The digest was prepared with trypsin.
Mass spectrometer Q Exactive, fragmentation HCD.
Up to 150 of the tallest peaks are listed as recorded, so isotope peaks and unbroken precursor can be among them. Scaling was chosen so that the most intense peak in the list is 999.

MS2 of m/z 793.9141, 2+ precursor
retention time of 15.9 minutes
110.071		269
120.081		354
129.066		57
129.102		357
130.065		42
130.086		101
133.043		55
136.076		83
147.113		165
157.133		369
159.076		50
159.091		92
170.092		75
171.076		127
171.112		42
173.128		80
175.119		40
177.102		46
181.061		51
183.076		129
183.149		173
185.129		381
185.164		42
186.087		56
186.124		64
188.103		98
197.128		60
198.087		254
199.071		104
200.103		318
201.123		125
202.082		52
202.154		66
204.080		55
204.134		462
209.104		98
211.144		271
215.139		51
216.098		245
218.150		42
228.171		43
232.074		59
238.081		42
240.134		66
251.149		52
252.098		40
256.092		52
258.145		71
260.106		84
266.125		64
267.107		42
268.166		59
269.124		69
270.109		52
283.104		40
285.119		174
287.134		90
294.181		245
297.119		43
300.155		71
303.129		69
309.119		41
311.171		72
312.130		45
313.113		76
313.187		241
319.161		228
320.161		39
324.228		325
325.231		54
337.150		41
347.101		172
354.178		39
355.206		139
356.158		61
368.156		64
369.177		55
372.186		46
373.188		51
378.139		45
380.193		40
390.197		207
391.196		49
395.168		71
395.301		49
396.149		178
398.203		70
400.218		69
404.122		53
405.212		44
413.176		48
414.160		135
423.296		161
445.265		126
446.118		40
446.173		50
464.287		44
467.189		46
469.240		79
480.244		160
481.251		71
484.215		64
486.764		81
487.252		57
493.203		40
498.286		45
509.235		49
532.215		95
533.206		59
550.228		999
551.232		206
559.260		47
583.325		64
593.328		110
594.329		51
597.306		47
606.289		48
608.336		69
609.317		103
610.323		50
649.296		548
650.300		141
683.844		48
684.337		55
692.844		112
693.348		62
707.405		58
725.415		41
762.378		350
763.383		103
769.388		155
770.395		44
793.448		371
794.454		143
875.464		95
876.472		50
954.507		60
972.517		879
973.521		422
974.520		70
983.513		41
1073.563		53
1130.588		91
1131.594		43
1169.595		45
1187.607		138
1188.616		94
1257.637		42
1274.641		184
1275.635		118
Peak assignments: 129.102 is y1-H2O | 130.086 is y1-NH3 | 133.043 is imm C(cam) | 147.113 is y1 | 157.133 is a2 | 159.076 is internal GT | 183.149 is internal PL-CO | 185.129 is b2 | 186.124 is y2-H2O | 188.103 is internal QS-CO | 198.087 is internal QS-H2O | 200.103 is internal AQ | 202.082 is internal SGG | 204.080 is internal C[+57.0215]A-CO | 204.134 is y2 | 211.144 is internal PL | 216.098 is internal QS | 232.074 is internal C[+57.0215]A | 260.106 is internal VC[+57.0215] | 269.124 is internal AQS-H2O | 287.134 is internal AQS | 303.129 is internal SGGT | 313.187 is b3 | 319.161 is y3 | 320.161 is y3 13C | 324.228 is internal PLL | 325.231 is internal PLL 13C | 347.101 is internal C[+57.0215]AD | 372.186 is y4-H2O | 373.188 is internal LVC[+57.0215] | 390.197 is y4 | 400.218 is b4 | 404.122 is internal C[+57.0215]ADG | 423.296 is internal PLLV | 446.173 is internal VC[+57.0215]AD | 486.764 is y9^2 | 532.215 is y5-H2O | 533.206 is y5-NH3 | 550.228 is y5 | 551.232 is y5 13C | 583.325 is internal PLLVC[+57.0215] | 649.296 is y6 | 650.300 is y6 13C | 692.844 is y14-H2O^2 | 693.348 is y14-H2O^2 13C | 762.378 is y7 | 763.383 is y7 13C | 875.464 is y8 | 876.472 is y8 13C | 954.507 is y9-H2O | 972.517 is y9 | 973.521 is y9 13C | 974.520 is y9 13C2 | 1073.563 is y10 | 1130.588 is y11 | 1131.594 is y11 13C | 1169.595 is y12-H2O | 1187.607 is y12 | 1188.616 is y12 13C | 1274.641 is y13 | 1275.635 is y13 13C
Sequences that fit:
#1 IAQSGGTPLLVC[+57.0215]ADGK (99%)
Mods: carbamidomethylation on C12
Monoisotopic mass: 1585.8134 Da
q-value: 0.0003